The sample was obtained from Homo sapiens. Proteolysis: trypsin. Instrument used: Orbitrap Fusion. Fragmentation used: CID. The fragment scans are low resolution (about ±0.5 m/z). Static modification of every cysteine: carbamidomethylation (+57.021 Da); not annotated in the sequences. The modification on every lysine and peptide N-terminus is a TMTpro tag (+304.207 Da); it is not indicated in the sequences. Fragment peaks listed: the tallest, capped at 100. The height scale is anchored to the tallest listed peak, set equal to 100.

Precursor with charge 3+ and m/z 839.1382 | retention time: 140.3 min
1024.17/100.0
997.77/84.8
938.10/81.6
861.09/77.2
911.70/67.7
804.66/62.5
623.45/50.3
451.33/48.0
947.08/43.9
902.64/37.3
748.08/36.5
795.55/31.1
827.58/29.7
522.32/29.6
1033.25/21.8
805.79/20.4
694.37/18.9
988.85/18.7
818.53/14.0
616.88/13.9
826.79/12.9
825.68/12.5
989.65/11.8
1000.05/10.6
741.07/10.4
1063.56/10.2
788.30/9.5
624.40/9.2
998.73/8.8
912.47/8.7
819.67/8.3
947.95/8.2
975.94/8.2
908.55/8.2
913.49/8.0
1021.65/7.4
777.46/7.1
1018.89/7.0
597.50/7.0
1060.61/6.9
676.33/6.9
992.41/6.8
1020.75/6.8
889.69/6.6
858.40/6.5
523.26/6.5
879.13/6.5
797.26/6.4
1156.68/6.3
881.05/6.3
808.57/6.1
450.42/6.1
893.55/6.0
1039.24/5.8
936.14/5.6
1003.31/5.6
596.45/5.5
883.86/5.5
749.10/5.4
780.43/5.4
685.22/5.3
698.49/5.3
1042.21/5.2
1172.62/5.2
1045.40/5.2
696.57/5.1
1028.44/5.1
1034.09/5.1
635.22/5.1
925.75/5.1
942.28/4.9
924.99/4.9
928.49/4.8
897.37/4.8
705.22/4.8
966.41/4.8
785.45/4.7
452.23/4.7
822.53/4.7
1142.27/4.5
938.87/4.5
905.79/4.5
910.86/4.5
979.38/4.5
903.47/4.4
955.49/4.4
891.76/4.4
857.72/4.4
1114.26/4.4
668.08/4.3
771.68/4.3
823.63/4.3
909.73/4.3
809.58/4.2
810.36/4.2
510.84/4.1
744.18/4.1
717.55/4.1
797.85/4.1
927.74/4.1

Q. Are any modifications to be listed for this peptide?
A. Nope.

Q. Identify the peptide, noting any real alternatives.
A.
  RDAMELPDYVLLTATAK | 98%

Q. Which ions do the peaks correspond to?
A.
| m/z | ion |
|---|---|
| 451.33 | y1 |
| 522.32 | y2 |
| 623.45 | y3 |
| 694.37 | y4 |
| 795.55 | y5 |
| 908.55 | y6 |
| 1021.65 | y7 |
| 616.88 | b8++ |
| 748.08 | b10++ |
| 804.66 | b11++ |
| 861.09 | b12++ |
| 911.70 | b13++ |
| 947.08 | b14++ |
| 997.77 | b15++ |
| 1033.25 | b16++ |
| 777.46 | y5-H2O |
| 902.64 | b13-H2O++ |
| 938.10 | b14-H2O++ |
| 1024.17 | b16-H2O++ |
| 452.23 | y1 iso1 |
| 523.26 | y2 iso1 |
| 624.40 | y3 iso1 |
| 909.73 | y6 iso1 |

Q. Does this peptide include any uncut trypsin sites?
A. missed=1; after R1.

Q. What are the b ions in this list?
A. b8, b10, b11, b12, b13, b14, b15 and b16.

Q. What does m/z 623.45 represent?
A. Peak m/z 623.45 -> y3: the last 3 residues (TAK), charge 1+.